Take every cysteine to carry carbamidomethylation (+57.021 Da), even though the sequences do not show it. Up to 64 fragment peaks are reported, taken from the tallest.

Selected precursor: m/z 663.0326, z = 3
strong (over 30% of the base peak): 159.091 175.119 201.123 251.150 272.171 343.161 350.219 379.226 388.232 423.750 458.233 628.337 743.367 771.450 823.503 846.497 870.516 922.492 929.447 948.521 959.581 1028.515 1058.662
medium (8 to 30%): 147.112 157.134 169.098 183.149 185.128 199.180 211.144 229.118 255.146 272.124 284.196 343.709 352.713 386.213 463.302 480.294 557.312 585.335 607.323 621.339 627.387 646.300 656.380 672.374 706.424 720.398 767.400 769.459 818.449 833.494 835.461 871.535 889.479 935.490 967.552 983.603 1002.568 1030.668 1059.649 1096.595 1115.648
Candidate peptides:
#1 RHLPVTAALVWDAVGEPR	near certain
PTMs: none
Calculated monoisotopic mass: 1986.0799 Da
Precursor mass error: -2.0 ppm
Cleavages seen: 10 of 17
Assigned peaks: y1 at 175.119, y2 at 272.171, y4 at 458.233, y6 at 628.337, y7 at 743.367, y8 at 929.447, y9 at 1028.515, b6²⁺ at 352.713, b7²⁺ at 388.232, b8 at 846.497, b8²⁺ at 423.750, b9 at 959.581, b9²⁺ at 480.294, y2-NH3 at 255.146, b6-H2O²⁺ at 343.709, b7-H2O²⁺ at 379.226, internal AL-CO at 157.134, internal LP-CO at 183.149, internal AL at 185.128, internal VT at 201.123, internal LP at 211.144, internal ALV at 284.196, internal DAVG at 343.161, imm. W at 159.091
Further peaks fit a co-eluting peptide: LHVIVGDSNMSETTMLLK (3+), giving y1 at 147.112, b2 at 251.150, b3 at 350.219, b4 at 463.302, y7 at 835.461, y8 at 922.492, b9 at 935.490

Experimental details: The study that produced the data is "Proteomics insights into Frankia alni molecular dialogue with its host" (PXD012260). Sample: Frankia alni ACN14a. Recorded for this sample: strain: ACN14a. Digestion: trypsin. Mass spectrometer: Q Exactive.